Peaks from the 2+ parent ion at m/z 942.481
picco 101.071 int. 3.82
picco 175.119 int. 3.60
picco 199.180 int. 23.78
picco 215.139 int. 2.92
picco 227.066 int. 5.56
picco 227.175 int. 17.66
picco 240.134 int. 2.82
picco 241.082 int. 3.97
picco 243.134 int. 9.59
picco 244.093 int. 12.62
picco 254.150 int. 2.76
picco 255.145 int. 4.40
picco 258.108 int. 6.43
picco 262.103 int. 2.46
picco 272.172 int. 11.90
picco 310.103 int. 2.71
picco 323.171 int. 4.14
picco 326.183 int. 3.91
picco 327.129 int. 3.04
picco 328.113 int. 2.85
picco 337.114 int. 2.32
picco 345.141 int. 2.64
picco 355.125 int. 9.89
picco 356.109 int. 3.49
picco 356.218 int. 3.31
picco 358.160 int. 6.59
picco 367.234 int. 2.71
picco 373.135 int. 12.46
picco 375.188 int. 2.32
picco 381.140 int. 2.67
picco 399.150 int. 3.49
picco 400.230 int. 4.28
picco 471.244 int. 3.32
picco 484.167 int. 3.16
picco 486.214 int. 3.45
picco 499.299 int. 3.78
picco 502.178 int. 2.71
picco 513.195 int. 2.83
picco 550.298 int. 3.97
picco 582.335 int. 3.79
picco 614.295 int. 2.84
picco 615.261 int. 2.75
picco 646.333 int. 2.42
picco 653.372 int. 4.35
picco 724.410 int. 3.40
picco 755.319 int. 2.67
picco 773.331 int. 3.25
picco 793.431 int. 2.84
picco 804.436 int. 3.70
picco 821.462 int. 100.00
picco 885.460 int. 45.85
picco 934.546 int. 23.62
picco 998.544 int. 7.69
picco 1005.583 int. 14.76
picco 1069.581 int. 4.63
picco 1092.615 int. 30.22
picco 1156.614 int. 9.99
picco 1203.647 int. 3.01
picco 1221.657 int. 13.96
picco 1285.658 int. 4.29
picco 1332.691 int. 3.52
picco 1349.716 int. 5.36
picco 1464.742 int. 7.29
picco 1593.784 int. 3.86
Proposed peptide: ILEDQESALPAAM(+15.99)VQPR (prob. 0.99)
Mods: oxidation on M13; Matched intensity: 78%; Order not shown by the fragments: P10-A12
Fragment matches: immonium Q at 101.071 | y1+ at 175.119 | a2+ at 199.180 | b2+ at 227.175 | internal PAA at 240.134 | y2-NH3+ at 255.145 | y2+ at 272.172 | internal QES-H2O at 327.129 | internal QES at 345.141 | internal EDQ-H2O at 355.125 | b3+ at 356.218 | internal LED at 358.160 | internal EDQ at 373.135 | y3+ at 400.230 | b4+ at 471.244 | y4+ at 499.299 | internal EDQE at 502.178 | y5-CH4SO+ at 582.335 | internal PAAM(+15.99)VQ at 614.295 | y5+ at 646.333 | y6-CH4SO+ at 653.372 | y7-CH4SO+ at 724.410 | y8-CH4SO+ at 821.462 | y8+ at 885.460 | y9-CH4SO+ at 934.546 | y9+ at 998.544 | y10-CH4SO+ at 1005.583 | y10+ at 1069.581 | y11-CH4SO+ at 1092.615 | y11+ at 1156.614 | y12-CH4SO+ at 1221.657 | y12+ at 1285.658 | y13-CH4SO+ at 1349.716 | y14-CH4SO+ at 1464.742 | y15-CH4SO+ at 1593.784

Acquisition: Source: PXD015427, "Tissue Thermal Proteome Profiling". Sampled organism(s): Rattus norvegicus. Enzymatic digestion was performed using trypsin. Which instrument and fragmentation? Q Exactive and HCD.